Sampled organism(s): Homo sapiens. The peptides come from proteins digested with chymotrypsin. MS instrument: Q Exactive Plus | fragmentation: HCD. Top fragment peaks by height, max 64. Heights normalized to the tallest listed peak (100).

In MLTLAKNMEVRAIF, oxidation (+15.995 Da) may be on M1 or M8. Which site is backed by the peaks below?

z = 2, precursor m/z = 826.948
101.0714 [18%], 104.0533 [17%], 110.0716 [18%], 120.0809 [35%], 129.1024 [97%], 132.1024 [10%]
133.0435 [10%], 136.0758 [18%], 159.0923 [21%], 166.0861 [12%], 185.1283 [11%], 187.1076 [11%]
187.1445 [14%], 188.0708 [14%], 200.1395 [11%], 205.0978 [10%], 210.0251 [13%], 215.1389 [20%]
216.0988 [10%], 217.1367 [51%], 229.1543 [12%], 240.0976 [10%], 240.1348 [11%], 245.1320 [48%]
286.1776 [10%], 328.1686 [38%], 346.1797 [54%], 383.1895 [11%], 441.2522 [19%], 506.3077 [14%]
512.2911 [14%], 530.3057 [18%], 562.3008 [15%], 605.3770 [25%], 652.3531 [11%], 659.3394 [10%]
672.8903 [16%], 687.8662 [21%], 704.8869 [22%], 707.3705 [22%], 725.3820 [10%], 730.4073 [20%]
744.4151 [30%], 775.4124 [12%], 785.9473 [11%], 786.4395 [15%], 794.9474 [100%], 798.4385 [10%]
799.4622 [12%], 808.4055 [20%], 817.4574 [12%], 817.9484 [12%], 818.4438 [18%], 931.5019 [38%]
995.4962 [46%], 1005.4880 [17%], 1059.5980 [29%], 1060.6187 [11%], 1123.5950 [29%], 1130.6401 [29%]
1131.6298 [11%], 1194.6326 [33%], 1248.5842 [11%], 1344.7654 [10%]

It is on M8, making the peptide MLTLAKNM(+15.99)EVRAIF. b2 at 245.1320, b3 at 346.1797 and y8 at 995.4962: consistent with M8, not with M1.

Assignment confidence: secure
Interpreted peaks:
immonium M	104.0533
immonium F	120.0809
y1	166.0861
int LA	185.1283
int LT-28	187.1445
int AK	200.1395
int LT	215.1389
a2	217.1367
b2	245.1320
int TLA	286.1776
b3-18	328.1686
b3	346.1797
b4-18	441.2522
y4	506.3077
b5-18	512.2911
b5	530.3057
y9(2+)	562.3008
y5	605.3770
b11(2+)	652.3531
y12-64(2+)	672.8903
b12(2+)	687.8662
y12(2+)	704.8869
b13(2+)	744.4151
precursor-64(2+)	794.9474
y7-64	817.4574
precursor-18(2+)	817.9484
precursor-17(2+)	818.4438
y8-64	931.5019
y8	995.4962
y9-64	1059.5980
y9	1123.5950
y10-64	1130.6401
y10	1194.6326
y12-64	1344.7654